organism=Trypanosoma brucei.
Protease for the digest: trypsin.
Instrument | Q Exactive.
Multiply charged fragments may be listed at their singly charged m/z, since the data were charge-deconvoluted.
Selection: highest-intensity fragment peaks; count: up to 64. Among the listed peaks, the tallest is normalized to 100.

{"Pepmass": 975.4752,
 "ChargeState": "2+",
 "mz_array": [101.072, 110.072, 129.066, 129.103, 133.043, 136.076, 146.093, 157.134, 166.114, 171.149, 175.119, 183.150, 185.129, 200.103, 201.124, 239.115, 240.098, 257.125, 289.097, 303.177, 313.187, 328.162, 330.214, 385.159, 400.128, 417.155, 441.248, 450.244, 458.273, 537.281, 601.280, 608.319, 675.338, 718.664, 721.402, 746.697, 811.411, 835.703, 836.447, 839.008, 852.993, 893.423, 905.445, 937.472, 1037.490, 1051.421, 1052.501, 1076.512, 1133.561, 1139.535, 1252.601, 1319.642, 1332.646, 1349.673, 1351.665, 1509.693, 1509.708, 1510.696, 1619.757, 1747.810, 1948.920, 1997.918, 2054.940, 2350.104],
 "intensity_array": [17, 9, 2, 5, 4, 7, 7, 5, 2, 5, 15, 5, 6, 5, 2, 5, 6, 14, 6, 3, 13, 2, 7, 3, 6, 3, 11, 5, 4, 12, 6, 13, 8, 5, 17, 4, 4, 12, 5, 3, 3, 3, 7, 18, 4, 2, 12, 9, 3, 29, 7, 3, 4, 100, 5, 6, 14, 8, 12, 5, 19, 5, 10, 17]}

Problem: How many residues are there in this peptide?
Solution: Peptide length = 17 residues.

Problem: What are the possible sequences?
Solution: LAQQC[Carbamidomethyl]PLSDTDIASFQR [very strong, 99%]

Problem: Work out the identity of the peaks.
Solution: y1 +R at 175.119, y2 +Q at 303.177, y3 +F at 450.244, y4 +S at 537.281, y5 +A at 608.319, y6 +I at 721.402, y8 +TD at 937.472, y9 +D at 1052.501, y10 +S at 1139.535, y11 +L at 1252.601, y12 +P at 1349.673, y12 2+ at 675.338, y13 +C[Carbamidomethyl] at 1509.693, b2 +LA at 185.129, b3 +Q at 313.187, b4 +Q at 441.248, b5 +C[Carbamidomethyl] at 601.280, b7 +PL at 811.411, y12-NH3 at 1332.646, y14-H2O at 1619.757, y15-H2O at 1747.810, a2 at 157.134, internal AQ at 200.103, internal LS at 201.124, internal QQ at 257.125, internal QC[Carbamidomethyl] at 289.097, internal AQQ at 328.162, internal QQC[Carbamidomethyl] at 417.155, immonium Q at 101.072, immonium C(cam) at 133.043, y13 13C at 1510.696

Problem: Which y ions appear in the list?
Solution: y1, y2, y3, y4, y5, y6, y8, y9, y10, y11, y12 and y13.

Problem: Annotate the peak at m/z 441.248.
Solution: The peak at m/z 441.248 belongs to b4, i.e. the first 4 residues (LAQQ), charge 1+.

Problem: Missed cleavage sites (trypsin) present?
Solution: The peptide contains none.

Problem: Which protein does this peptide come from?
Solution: Uncharacterized protein (Tb03.1J15.600, Q57XW3), residues 50 to 66.